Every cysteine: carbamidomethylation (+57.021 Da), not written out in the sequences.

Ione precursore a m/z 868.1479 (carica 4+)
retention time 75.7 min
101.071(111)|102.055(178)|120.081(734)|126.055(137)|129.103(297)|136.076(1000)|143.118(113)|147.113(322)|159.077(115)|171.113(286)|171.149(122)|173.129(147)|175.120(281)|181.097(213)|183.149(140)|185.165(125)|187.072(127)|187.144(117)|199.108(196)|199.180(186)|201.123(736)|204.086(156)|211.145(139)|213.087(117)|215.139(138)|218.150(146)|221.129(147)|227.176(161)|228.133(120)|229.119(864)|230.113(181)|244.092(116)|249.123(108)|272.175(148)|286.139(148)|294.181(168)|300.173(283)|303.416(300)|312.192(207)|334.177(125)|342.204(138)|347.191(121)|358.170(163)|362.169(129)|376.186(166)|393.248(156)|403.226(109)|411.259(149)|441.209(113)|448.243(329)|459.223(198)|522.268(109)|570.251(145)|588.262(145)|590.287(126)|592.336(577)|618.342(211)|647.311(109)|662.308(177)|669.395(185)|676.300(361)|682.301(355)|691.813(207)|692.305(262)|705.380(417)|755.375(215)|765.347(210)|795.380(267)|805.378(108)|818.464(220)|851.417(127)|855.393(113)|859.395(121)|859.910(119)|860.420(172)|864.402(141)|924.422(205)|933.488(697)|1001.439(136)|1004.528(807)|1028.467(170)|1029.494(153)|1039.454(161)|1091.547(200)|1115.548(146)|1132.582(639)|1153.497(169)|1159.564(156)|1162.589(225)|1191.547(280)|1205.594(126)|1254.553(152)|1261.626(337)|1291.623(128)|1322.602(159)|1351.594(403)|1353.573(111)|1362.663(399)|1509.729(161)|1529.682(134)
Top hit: LCM[Oxidation]AALSHQPQEFPTYVEPTNDEICEAFR (prob. 0.90)
Mods: oxidation on M3
Mass error: +5.8 ppm
Bond coverage: 13 of 28
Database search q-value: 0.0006
Stretches of unproven order: L1-Q9, P10-E12, P14-T15, Y16-E18, E26-F28
Ions assigned: imm Q at 101.071, imm E at 102.055, imm F at 120.081, imm Y at 136.076, y1+ at 175.120, internal-PTY at 362.169, y4+ at 522.268, internal-PTYVE at 590.287, y11++ at 676.300, y5+ at 682.301, b12++ at 691.813, b13++ at 765.347, y6+ at 795.380, b15-H2O++ at 855.393, b15++ at 864.402, y7+ at 924.422, b9+ at 1028.467, y8+ at 1039.454, y9+ at 1153.497, y10+ at 1254.553, y11+ at 1351.594, b13+ at 1529.682

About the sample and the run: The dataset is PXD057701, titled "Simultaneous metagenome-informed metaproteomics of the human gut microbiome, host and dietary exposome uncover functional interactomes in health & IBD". The study's record names Homo sapiens and Mus musculus. Protease used: trypsin. The data were collected using HCD fragmentation.